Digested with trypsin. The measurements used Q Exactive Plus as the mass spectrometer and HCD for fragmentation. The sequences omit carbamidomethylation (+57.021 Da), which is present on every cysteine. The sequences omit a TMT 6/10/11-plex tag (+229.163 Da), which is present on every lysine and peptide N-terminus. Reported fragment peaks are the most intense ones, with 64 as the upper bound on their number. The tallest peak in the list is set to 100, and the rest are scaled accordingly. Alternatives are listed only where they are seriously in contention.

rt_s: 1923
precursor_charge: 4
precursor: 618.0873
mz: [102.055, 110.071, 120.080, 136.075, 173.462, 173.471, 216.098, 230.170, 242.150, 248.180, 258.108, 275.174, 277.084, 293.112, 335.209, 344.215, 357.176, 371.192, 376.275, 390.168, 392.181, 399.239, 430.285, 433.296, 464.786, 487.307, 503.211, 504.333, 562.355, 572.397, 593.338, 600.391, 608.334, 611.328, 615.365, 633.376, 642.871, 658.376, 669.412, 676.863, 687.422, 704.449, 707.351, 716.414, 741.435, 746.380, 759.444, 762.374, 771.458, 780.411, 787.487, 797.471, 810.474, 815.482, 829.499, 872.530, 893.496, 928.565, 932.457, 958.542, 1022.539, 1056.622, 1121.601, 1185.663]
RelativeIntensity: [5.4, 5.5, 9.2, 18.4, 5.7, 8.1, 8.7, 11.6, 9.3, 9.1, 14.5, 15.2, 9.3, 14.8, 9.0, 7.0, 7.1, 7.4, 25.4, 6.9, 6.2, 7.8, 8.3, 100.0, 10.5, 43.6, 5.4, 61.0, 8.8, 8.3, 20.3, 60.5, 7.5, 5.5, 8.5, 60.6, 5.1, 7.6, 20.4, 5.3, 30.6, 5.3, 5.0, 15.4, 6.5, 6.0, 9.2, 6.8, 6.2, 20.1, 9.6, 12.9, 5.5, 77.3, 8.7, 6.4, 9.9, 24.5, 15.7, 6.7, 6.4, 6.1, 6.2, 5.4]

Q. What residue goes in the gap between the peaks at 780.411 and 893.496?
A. Delta = 113.085; match: leucine or isoleucine (L/I) (residue mass 113.084).

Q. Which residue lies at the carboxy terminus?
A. Lysine, K.

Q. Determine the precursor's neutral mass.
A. Taking the proton mass 1.00728 off the m/z and then multiplying by 4 gives 2468.320 Da.

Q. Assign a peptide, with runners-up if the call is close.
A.
- TVGLSQLQEVYELM(ox)EAGK - 0.99

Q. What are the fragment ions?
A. Imm-E = 102.055; Imm-Y = 136.075; SQ internal = 216.098; whole tag = 230.170; QL internal = 242.150; QE internal = 258.108; M(ox)E internal = 277.084; YE internal = 293.112; QEV internal = 357.176; LQE internal = 371.192; y1 = 376.275; ELM(ox) internal = 390.168; EVY internal = 392.181; b2 = 430.285; y2 = 433.296; b3 = 487.307; y3 = 504.333; a4 = 572.397; b4 = 600.391; y4-H2O = 615.365; y4 = 633.376; b5-H2O = 669.412; b5 = 687.422; y5-CH4SO = 716.414; y5 = 780.411; a6 = 787.487; b6-H2O = 797.471; b6 = 815.482; y6-CH4SO = 829.499; y6 = 893.496; b7 = 928.565; y7-CH4SO = 958.542; y7 = 1022.539; b8 = 1056.622; y8-CH4SO = 1121.601; b9 = 1185.663

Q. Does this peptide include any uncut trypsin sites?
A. No site was missed.

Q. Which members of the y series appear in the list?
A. y1, y2, y3, y4, y5, y6 and y7.

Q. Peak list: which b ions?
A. b2, b3, b4, b5, b6, b7, b8 and b9.

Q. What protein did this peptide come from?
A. alcohol dehydrogenase (CTHT_0004620, G0RXX4, Chaetomium thermophilum), residues 325 to 342.